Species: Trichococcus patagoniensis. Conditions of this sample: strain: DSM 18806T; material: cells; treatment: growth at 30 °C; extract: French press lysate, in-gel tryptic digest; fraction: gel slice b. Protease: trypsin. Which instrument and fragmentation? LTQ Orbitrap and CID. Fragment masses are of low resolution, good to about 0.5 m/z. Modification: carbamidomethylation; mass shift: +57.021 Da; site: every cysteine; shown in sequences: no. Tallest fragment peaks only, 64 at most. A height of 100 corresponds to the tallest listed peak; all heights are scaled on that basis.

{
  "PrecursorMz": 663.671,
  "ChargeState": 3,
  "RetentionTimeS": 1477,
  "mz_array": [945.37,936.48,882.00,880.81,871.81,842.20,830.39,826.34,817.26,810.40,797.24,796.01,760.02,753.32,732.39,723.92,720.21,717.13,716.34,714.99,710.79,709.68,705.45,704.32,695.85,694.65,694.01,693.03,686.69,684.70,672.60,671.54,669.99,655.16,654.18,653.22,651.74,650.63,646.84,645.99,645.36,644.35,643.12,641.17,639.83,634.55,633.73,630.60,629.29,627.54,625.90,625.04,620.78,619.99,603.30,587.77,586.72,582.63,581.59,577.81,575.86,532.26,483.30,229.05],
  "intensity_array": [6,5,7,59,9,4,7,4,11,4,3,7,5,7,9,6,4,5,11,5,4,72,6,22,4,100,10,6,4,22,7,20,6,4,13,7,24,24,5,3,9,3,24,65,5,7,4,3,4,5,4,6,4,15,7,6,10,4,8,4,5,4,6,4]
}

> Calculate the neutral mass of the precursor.
That works out to 1987.991 Da: (m/z − 1.00728) × 3.

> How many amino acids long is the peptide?
Residues: 19.

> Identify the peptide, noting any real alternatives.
{"VETNGSDGVKNALTADEIR": "99%"}

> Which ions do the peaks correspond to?
y4 = 532.26, y5 = 603.30, y6 = 704.32, y7 = 817.26, y16++ = 830.39, y17++ = 880.81, b2 = 229.05, b12++ = 586.72, b13++ = 643.12, b14++ = 694.01, y6 13C = 705.45